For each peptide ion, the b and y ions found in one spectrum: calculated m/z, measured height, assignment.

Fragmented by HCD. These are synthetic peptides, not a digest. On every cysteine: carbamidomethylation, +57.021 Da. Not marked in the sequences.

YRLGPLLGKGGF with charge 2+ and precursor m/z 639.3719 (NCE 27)
<166.086, 15> <y1>
<223.108, 3> <y2>
<280.129, 7> <y3>
<320.172, 12> <b2>
<350.711, 2> <b6++>
<407.253, 2> <b7++>
<408.224, 21> <y4>
<433.256, 7> <b3>
<435.763, 2> <b8++>
<465.246, 46> <y5>
<490.277, 10> <b4>
<499.811, 15> <b9++>
<528.322, 51> <b10++>
<556.832, 56> <b11++>
<557.840, 4> <y11++>
<578.330, 15> <y6>
<587.330, 2> <b5>
<691.414, 1> <y7>
<700.414, 43> <b6>
<788.466, 6> <y8>
<813.498, 100> <b7>
<845.488, 6> <y9>
<870.520, 57> <b8>
<958.572, 9> <y10>
<998.615, 21> <b9>
<1055.636, 2> <b10>
<1112.657, 1> <b11>

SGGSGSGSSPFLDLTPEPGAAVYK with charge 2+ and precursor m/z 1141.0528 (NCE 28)
<147.113, 4> <y1>
<202.082, 1> <b3>
<289.114, 3> <b4>
<310.176, 16> <y2>
<346.136, 3> <b5>
<409.245, 8> <y3>
<433.168, 4> <b6>
<480.282, 13> <y4>
<490.189, 3> <b7>
<577.221, 5> <b8>
<608.340, 2> <y6>
<664.253, 12> <b9>
<687.369, 6> <y13++>
<705.393, 65> <y7>
<809.430, 4> <y15++>
<834.436, 5> <y8>
<908.374, 9> <b11>
<931.488, 100> <y9>
<996.999, 3> <y20++>
<1021.458, 10> <b12>
<1032.536, 41> <y10>
<1136.485, 9> <b13>
<1145.620, 16> <y11>
<1249.570, 7> <b14>
<1260.647, 29> <y12>
<1350.617, 12> <b15>
<1373.731, 12> <y13>
<1576.713, 5> <b17>
<1617.852, 39> <y15>
<1704.884, 8> <y16>

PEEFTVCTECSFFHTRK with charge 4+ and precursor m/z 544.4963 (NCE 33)
<147.113, 51> <y1>
<227.103, 46> <b2>
<303.214, 11> <y2>
<356.145, 86> <b3>
<404.262, 26> <y3>
<461.748, 17> <y7++>
<491.552, 19> <y11+++>
<503.214, 52> <b4>
<541.320, 31> <y4>
<541.764, 47> <y8++>
<604.261, 62> <b5>
<606.285, 50> <y9++>
<607.280, 15> <y14+++>
<656.809, 89> <y10++>
<688.389, 25> <y5>
<703.330, 21> <b6>
<736.824, 100> <y11++>
<835.457, 22> <y6>
<922.489, 28> <y7>
<1082.520, 17> <y8>
<1211.563, 13> <y9>

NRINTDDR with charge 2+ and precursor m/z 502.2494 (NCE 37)
<175.119, 58> <y1>
<271.151, 9> <b2>
<290.146, 100> <y2>
<384.235, 3> <b3>
<405.173, 1> <y3>
<498.278, 5> <b4>
<506.221, 5> <y4>
<599.326, 3> <b5>
<620.263, 15> <y5>
<714.353, 73> <b6>
<733.348, 18> <y6>
<829.380, 23> <b7>

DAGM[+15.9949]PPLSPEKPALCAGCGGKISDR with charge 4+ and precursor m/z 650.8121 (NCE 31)
<175.119, 4> <y1>
<187.071, 8> <b2>
<244.093, 32> <b3>
<366.704, 1> <y7++>
<377.178, 2> <y3>
<391.128, 14> <b4>
<446.719, 1> <y8++>
<475.230, 1> <y9++>
<487.903, 4> <y14+++>
<490.262, 1> <y4>
<510.748, 2> <y10++>
<530.601, 1> <y15+++>
<590.763, 3> <y11++>
<605.966, 3> <y17+++>
<647.306, 3> <y12++>
<672.672, 1> <y19+++>
<675.378, 1> <y6>
<682.824, 1> <y13++>
<704.329, 1> <b21+++>
<705.022, 14> <y20+++>
<731.350, 13> <y14++>
<737.373, 100> <y21+++>
<786.385, 2> <y22+++>
<795.398, 2> <y15++>
<805.392, 1> <y23+++>
<892.431, 1> <y8>
<908.446, 6> <y17++>
<949.452, 3> <y9>
<951.962, 3> <y18++>
<1008.504, 2> <y19++>
<1020.489, 3> <y10>
<1057.030, 2> <y20++>
<1180.520, 2> <y11>
<1461.694, 1> <y14>

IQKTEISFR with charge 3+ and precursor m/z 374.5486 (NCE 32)
<175.119, 42> <y1>
<205.113, 1> <y3++>
<242.150, 6> <b2>
<322.187, 18> <y2>
<370.245, 1> <b3>
<409.219, 100> <y3>
<440.748, 10> <y7++>
<471.293, 2> <b4>
<522.303, 54> <y4>
<600.335, 3> <b5>
<651.346, 41> <y5>
<752.394, 96> <y6>
<880.489, 4> <y7>

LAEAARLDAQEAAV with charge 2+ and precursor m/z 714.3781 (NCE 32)
<118.086, 27> <y1>
<185.128, 83> <b2>
<189.123, 61> <y2>
<260.160, 9> <y3>
<314.171, 32> <b3>
<385.208, 11> <b4>
<389.203, 6> <y4>
<420.732, 8> <b8++>
<456.245, 25> <b5>
<456.251, 25> <b9++>
<520.280, 68> <b10++>
<584.801, 100> <b11++>
<612.346, 22> <b6>
<620.320, 18> <b12++>
<725.430, 14> <b7>
<840.457, 59> <b8>
<911.495, 74> <b9>
<972.511, 6> <y9>
<1039.553, 83> <b10>
<1043.548, 7> <y10>
<1114.585, 8> <y11>
<1168.596, 84> <b11>
<1239.633, 47> <b12>
<1243.628, 9> <y12>
<1310.670, 14> <b13>

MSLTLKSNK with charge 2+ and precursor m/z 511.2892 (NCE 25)
<147.113, 37> <y1>
<219.080, 64> <b2>
<332.164, 12> <b3>
<348.188, 26> <y3>
<402.253, 76> <y7++>
<433.212, 18> <b4>
<445.769, 78> <y8++>
<476.283, 28> <y4>
<589.367, 43> <y5>
<690.414, 100> <y6>
<803.499, 77> <y7>
<890.531, 85> <y8>

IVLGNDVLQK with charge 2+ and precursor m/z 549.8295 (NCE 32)
<147.113, 11> <y1>
<213.160, 65> <b2>
<275.171, 9> <y2>
<326.244, 4> <b3>
<388.255, 16> <y3>
<443.753, 12> <y8++>
<487.324, 6> <y4>
<493.287, 2> <y9++>
<602.351, 4> <y5>
<612.335, 5> <b6>
<716.394, 9> <y6>
<773.415, 49> <y7>
<886.499, 100> <y8>
<985.568, 11> <y9>

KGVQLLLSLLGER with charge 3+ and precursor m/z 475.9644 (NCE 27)
<175.119, 9> <y1>
<207.129, 1> <b4++>
<237.637, 7> <y4++>
<263.671, 2> <b5++>
<285.192, 1> <b3>
<294.179, 3> <y5++>
<304.162, 3> <y2>
<320.213, 8> <b6++>
<337.695, 2> <y6++>
<361.183, 100> <y3>
<376.755, 3> <b7++>
<394.237, 1> <y7++>
<413.251, 7> <b4>
<420.271, 8> <b8++>
<474.267, 96> <y4>
<526.335, 47> <b5>
<587.351, 25> <y5>
<639.419, 58> <b6>
<674.383, 69> <y6>
<752.503, 23> <b7>
<787.467, 29> <y7>
<839.535, 28> <b8>
<900.551, 2> <y8>
<952.619, 26> <b9>

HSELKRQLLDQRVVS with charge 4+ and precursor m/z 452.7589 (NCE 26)
<106.050, 33> <y1>
<205.118, 4> <y2>
<225.098, 3> <b2>
<331.526, 4> <b8+++>
<352.190, 1> <y6++>
<354.141, 6> <b3>
<369.221, 14> <b9+++>
<376.214, 1> <b6++>
<407.563, 23> <b10+++>
<408.732, 1> <y7++>
<440.243, 3> <b7++>
<450.249, 1> <b11+++>
<460.288, 6> <y4>
<467.225, 1> <b4>
<485.632, 10> <y12+++>
<496.785, 8> <b8++>
<502.283, 35> <b12+++>
<529.304, 6> <y9++>
<535.306, 72> <b13+++>
<553.327, 8> <b9++>
<557.656, 3> <y14+++>
<568.329, 100> <b14+++>
<588.346, 14> <y5>
<607.354, 1> <y10++>
<610.841, 13> <b10++>
<671.402, 1> <y11++>
<703.373, 19> <y6>
<802.455, 1> <b13++>
<816.457, 1> <y7>

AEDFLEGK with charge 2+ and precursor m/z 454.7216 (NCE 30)
<147.113, 11> <y1>
<201.087, 48> <b2>
<204.134, 36> <y2>
<297.168, 2> <y5++>
<316.114, 15> <b3>
<333.177, 27> <y3>
<446.261, 23> <y4>
<593.329, 26> <y5>
<708.356, 100> <y6>
<837.399, 18> <y7>

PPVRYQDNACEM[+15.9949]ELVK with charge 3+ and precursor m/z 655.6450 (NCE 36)
<147.113, 100> <y1>
<246.181, 89> <y2>
<359.265, 36> <y3>
<371.206, 5> <b6++>
<428.719, 35> <b7++>
<485.741, 24> <b8++>
<488.308, 22> <y4>
<521.259, 32> <b9++>
<601.275, 35> <b10++>
<635.343, 12> <y5>
<665.796, 55> <b11++>
<739.314, 44> <b12++>
<741.404, 10> <b6>
<764.386, 22> <y6>
<803.835, 34> <b13++>
<856.431, 42> <b7>
<924.417, 10> <y7>
<934.438, 77> <y15++>
<970.474, 29> <b8>
<1041.511, 20> <b9>